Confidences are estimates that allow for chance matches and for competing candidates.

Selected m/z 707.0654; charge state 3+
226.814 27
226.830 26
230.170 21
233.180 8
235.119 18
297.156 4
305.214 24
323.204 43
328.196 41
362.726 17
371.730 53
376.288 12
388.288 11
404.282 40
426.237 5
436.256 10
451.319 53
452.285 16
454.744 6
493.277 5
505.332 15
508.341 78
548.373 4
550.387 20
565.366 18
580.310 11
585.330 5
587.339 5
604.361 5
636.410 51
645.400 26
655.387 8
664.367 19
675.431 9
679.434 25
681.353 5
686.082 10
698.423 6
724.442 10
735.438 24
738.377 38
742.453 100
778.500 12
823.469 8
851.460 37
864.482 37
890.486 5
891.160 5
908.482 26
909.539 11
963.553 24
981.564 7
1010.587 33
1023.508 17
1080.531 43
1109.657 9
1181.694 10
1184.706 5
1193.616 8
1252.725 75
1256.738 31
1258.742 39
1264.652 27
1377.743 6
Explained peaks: 451.319: y1 +K(+304.21) | 508.341: y2 +G | 645.400: y3 +H | 323.204: y3 2+ | 742.453: y4 +P | 371.730: y4 2+ | 436.256: b1 +(+304.21)-M | 493.277: b2 +G | 580.310: b3 +S | 681.353: b4 +T | 738.377: b5 +G | 851.460: b6 +I | 908.482: b7 +G | 1023.508: b8 +N(+0.98) | 1080.531: b9 +G | 1193.616: b10 +I | 1264.652: b11 +A | 1377.743: b12 +I | 724.442: y4-H2O | 909.539: y6-NH3 | 823.469: a6 | 235.119: internal PH | 305.214: intact tag
Proposed peptide: (+304.21)-MGSTGIGN(+0.98)GIAIPHGK(+304.21)
ID confidence: very strong
Modified residues: a TMTpro tag on the N-terminus, deamidation on N8 and a TMTpro tag on K16; Chemical formula: C80[13C]14H157N21[15N]4O27S; Mass error: -0.4 ppm; Cleavages seen: 15 of 15; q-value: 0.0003; Measured neutral mass: 2118.174 Da; Residues the ladder does not order: none

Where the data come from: Protease: trypsin. Note that the instrument was Orbitrap Fusion Lumos.